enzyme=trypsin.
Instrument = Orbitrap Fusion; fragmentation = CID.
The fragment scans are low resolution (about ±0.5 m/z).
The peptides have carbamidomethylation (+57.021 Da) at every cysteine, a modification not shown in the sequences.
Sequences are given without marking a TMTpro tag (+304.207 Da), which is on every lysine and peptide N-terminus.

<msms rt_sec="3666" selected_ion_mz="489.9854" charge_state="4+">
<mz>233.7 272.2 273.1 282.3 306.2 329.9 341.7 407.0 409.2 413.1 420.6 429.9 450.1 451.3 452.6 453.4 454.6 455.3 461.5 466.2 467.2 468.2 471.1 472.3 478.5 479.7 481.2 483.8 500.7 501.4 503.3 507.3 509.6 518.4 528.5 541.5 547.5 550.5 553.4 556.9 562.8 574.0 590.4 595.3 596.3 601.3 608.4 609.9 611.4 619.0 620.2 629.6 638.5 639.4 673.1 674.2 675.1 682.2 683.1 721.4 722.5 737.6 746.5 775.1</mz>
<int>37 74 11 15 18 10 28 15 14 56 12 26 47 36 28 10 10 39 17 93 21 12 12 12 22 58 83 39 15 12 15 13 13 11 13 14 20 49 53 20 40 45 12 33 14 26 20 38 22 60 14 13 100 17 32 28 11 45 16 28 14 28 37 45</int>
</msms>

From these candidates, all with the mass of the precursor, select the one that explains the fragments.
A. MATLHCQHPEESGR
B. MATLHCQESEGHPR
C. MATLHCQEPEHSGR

Answer: B
b and y ions matched: 14 for A, 23 for B and 16 for C.

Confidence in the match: high
Explained peaks: 272.2 (y2) | 409.2 (y3) | 413.1 (y10+++) | 429.9 (b5++) | 466.2 (y4) | 467.2 (y4 isotope) | 507.3 (b2) | 550.5 (y9++) | 574.0 (b7++) | 590.4 (b3-H2O) | 595.3 (y5) | 596.3 (y5 isotope) | 608.4 (b3) | 619.0 (y10++) | 638.5 (b8++) | 682.2 (b9++ or y6) | 721.4 (b4) | 722.5 (b4 isotope) | 746.5 (b10++) | 775.1 (b11++)